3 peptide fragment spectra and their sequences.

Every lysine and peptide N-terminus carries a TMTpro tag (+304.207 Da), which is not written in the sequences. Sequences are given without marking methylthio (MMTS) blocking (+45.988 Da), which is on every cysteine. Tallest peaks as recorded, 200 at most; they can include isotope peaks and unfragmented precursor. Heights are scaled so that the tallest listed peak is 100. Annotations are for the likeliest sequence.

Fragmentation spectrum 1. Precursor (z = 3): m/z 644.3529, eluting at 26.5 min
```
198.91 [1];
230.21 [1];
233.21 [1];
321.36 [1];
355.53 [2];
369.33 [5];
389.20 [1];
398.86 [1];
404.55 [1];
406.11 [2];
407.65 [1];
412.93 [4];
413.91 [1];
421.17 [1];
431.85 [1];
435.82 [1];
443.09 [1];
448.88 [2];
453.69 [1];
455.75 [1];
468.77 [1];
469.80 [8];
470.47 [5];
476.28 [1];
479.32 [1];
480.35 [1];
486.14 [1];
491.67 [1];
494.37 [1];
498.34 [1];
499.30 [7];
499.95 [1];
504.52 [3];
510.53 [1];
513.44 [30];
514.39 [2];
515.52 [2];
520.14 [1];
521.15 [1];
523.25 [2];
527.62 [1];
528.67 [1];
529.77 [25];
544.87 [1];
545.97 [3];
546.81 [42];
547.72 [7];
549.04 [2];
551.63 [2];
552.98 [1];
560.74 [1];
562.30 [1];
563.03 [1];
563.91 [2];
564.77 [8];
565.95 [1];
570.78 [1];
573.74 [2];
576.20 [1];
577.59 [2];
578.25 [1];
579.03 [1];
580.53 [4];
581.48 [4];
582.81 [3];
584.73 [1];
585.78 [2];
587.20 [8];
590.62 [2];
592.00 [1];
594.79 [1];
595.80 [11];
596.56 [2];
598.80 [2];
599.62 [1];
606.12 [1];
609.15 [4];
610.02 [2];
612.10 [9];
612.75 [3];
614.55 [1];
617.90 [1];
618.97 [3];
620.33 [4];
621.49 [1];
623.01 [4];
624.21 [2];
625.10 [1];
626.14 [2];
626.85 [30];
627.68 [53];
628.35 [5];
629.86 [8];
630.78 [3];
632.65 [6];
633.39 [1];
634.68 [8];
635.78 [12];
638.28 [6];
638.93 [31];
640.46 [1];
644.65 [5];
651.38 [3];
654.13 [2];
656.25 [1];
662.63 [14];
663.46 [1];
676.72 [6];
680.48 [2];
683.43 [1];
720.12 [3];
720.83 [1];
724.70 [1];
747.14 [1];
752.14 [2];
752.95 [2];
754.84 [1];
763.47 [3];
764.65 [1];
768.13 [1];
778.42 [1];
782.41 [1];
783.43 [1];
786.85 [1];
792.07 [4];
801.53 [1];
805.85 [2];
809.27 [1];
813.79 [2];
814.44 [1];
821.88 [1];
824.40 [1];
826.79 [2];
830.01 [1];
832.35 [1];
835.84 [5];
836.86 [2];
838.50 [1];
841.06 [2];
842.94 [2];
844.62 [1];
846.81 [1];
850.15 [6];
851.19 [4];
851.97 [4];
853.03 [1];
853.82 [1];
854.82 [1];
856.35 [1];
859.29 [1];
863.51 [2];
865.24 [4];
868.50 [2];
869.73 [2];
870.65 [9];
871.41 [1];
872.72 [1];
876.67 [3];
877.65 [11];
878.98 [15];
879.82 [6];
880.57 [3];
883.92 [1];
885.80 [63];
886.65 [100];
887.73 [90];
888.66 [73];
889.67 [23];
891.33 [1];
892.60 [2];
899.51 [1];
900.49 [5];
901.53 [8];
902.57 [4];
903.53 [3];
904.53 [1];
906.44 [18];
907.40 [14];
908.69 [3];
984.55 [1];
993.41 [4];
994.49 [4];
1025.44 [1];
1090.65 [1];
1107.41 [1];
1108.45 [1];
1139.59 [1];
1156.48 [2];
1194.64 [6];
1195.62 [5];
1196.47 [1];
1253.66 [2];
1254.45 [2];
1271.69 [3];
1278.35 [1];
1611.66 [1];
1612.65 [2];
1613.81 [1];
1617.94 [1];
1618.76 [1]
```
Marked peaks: 651.38 (y7), 906.44 (y10), 993.41 (y11), 1194.64 (y13), 369.33 (b1++), 412.93 (b2++), 469.80 (b3++), 513.44 (b4++), 720.12 (b9++), 763.47 (b10++), 792.07 (b11++), 878.98 (b13++), 1195.62 (y13 iso1)
Likeliest peptide: KSNSPGTASSGSSR
Assignment confidence: firm

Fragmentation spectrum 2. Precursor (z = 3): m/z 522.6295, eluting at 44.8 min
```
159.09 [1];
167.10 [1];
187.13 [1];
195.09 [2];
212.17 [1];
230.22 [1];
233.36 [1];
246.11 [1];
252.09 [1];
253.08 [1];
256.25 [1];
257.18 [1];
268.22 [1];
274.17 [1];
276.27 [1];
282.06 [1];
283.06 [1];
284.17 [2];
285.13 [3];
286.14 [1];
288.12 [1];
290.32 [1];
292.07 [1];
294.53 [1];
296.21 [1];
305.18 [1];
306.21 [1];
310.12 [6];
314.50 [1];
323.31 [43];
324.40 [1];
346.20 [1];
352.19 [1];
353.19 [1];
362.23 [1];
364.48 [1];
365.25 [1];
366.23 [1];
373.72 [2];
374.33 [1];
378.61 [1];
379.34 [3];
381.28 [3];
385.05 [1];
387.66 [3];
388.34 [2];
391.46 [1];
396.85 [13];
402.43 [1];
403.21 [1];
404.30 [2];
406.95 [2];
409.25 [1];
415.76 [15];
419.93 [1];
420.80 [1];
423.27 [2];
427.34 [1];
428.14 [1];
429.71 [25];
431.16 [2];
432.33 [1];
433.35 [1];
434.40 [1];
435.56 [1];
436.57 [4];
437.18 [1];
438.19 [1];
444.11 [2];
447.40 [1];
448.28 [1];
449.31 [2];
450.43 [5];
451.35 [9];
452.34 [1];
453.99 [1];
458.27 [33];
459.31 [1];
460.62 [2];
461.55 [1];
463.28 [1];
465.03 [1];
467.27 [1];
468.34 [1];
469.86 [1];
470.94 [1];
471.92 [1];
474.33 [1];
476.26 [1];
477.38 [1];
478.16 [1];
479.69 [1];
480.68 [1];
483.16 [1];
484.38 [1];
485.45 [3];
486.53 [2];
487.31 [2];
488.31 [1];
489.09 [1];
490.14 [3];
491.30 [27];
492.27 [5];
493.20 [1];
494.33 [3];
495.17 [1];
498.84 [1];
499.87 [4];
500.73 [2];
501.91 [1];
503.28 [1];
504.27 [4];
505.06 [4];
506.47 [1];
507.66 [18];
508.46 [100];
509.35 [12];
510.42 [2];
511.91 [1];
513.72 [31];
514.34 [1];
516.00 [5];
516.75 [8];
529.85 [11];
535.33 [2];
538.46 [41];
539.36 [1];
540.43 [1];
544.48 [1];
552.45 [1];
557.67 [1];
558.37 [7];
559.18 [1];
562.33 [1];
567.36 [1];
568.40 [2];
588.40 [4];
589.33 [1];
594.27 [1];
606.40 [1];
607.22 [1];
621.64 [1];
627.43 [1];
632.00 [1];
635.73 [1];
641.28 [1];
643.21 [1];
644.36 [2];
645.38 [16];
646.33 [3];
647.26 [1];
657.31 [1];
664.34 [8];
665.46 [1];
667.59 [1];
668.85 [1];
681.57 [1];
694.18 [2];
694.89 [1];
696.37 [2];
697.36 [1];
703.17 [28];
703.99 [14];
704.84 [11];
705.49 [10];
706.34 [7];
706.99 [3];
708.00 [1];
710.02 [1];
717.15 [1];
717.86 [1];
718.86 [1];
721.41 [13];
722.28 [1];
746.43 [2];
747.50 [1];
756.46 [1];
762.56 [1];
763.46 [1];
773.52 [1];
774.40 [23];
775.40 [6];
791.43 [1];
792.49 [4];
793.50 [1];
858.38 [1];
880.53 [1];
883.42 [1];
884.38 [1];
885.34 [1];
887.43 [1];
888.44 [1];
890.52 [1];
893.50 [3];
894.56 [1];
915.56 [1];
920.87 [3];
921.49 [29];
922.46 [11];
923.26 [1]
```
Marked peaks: 451.35 (y1), 508.46 (y2), 645.38 (y3), 323.31 (y3++), 792.49 (y4), 396.85 (y4++), 538.46 (y6++), 491.30 (b2), 588.40 (b3), 774.40 (b4), 921.49 (b5), 529.85 (b6++), 558.37 (b7++), 516.75 (precursor-H2O+++), 452.34 (y1 iso1), 492.27 (b2 iso1), 509.35 (y2 iso1), 589.33 (b3 iso1), 646.33 (y3 iso1), 775.40 (b4 iso1), 793.50 (y4 iso1), 922.46 (b5 iso1)
Likeliest peptide: GEPWFHGK
Assignment confidence: firm

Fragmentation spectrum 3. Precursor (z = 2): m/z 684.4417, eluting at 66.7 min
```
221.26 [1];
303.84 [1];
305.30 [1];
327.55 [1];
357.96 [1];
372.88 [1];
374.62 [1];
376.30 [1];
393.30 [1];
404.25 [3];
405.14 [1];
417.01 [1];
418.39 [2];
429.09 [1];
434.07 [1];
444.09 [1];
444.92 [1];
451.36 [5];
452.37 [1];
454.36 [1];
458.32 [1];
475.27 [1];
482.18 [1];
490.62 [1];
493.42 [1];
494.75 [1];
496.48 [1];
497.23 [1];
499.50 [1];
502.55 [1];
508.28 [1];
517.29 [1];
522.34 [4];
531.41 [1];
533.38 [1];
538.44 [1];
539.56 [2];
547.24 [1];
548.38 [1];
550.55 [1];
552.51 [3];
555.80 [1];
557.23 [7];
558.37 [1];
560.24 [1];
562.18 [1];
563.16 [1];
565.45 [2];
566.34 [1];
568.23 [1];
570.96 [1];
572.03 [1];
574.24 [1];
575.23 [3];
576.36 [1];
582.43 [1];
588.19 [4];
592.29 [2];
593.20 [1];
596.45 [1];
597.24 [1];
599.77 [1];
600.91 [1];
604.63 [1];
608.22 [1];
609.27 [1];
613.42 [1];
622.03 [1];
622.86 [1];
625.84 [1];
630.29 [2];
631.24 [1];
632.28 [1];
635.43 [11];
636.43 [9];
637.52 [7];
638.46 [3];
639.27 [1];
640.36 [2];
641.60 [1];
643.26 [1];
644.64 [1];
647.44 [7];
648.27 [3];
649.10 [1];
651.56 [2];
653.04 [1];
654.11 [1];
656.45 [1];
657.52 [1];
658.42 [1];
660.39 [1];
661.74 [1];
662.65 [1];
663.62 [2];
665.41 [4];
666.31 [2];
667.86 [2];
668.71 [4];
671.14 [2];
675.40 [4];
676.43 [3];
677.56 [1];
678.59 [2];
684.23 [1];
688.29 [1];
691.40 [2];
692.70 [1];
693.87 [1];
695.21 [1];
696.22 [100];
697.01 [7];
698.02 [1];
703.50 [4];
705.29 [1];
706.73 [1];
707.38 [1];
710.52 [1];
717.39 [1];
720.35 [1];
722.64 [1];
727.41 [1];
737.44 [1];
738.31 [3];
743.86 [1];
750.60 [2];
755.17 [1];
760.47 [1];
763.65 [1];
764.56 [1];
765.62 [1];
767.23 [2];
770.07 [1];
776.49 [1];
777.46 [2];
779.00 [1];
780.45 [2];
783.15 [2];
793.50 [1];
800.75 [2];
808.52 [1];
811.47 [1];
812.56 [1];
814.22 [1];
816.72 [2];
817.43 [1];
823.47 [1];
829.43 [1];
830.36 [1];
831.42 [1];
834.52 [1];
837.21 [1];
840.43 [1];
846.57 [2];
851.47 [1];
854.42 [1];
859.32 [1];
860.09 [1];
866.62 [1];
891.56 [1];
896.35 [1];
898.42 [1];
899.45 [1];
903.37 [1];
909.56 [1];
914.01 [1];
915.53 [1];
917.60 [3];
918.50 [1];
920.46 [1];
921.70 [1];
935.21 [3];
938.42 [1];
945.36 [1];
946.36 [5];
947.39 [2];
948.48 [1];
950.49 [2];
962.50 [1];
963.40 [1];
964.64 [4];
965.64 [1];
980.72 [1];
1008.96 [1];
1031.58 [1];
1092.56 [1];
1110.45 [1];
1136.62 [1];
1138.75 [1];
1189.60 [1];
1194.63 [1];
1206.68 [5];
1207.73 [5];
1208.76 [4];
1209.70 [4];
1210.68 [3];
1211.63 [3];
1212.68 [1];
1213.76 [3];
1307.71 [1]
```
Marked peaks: 451.36 (y1), 552.51 (y2), 665.41 (y3), 780.45 (y4), 964.64 (y6), 404.25 (b1), 703.50 (b4), 917.60 (b6), 647.44 (y3-H2O), 405.14 (b1 iso1), 452.37 (y1 iso1), 648.27 (y3-H2O iso1), 666.31 (y3 iso1), 918.50 (b6 iso1), 965.64 (y6 iso1)
Likeliest peptide: VLADITK
Assignment confidence: good

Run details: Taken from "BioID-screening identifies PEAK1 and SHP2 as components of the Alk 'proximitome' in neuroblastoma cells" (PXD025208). Sample: Homo sapiens. The sample: strain: neuroblastoma cell line expressing inducible ALK-BirA*; material: cells; extract: streptavidin pull-down of biotinylated proteins. Digest: trypsin. Run on Orbitrap Fusion Lumos, fragmented with CID. Fragment m/z values are accurate only to about 0.5.